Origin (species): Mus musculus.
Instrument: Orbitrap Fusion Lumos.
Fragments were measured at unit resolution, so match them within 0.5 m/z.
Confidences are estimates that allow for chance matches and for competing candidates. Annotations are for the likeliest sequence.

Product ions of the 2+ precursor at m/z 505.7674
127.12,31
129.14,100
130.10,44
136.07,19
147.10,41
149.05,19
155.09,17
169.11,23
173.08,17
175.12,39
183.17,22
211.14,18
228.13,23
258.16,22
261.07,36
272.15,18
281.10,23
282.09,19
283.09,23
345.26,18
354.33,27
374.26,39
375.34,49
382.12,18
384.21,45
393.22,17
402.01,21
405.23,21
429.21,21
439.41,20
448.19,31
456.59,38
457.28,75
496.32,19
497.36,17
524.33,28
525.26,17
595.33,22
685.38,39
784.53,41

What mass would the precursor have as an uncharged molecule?
Taking the proton mass 1.00728 off the m/z and then multiplying by 2 gives 1009.520 Da.

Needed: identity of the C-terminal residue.
Lysine (K).

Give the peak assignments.
y1 +K 147.10 | y3 +GG 261.07 | y4 +L 374.26 | b2 +KV 228.13 | y1-H2O 129.14 | y7-H3PO4 685.38 | y8-H3PO4 784.53 | b2-NH3 211.14 | b8-H3PO4^2 384.21 | parent-H3PO4^2 457.28

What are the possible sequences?
1) KVS[Phospho]LELGGK: 99%

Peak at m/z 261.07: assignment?
m/z 261.07 corresponds to y3, i.e. the last 3 residues (GGK), charge 1+.